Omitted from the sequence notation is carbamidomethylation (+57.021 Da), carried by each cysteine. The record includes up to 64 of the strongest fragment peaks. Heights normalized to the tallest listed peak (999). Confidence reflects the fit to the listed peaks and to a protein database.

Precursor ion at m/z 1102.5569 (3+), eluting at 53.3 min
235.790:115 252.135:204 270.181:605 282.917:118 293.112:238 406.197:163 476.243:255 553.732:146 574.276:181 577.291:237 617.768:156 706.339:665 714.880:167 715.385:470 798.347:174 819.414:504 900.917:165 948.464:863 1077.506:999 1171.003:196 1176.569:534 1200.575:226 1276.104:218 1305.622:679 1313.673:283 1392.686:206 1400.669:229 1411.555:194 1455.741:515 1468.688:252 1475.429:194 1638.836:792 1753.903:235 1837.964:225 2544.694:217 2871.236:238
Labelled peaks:
1077.506,y9
948.464,y8
1305.622,y11
706.339,y6
1176.569,y10
1455.741,b13
819.414,y7
476.243,y4
1468.688,y12
293.112,b2
577.291,y5
1837.964,b17
1392.686,y25-NH3^2
574.276,b5-H2O
406.197,b3
Suggested sequence: EYLVSLINAHSLDPATLYEVEELETATER [very likely]
Calculated monoisotopic mass: 3304.6351 Da; Intensity explained: 55%; Source protein: E3 ubiquitin-protein ligase RNF31 (RNF31, Q96EP0); Residues the ladder does not order: E1-Y2, V4-D13, P14-L17, A26-R29

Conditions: The specimen is from Homo sapiens. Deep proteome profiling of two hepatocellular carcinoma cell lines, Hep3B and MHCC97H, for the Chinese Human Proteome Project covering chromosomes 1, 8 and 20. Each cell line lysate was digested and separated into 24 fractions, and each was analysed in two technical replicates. Experimental condition: run type: fraction series; strain: Hep3B; material: cells; health: hepatocellular carcinoma; method: Q Exactive, data-dependent LC-MS/MS; fraction: fraction 8. Dissociation method: HCD.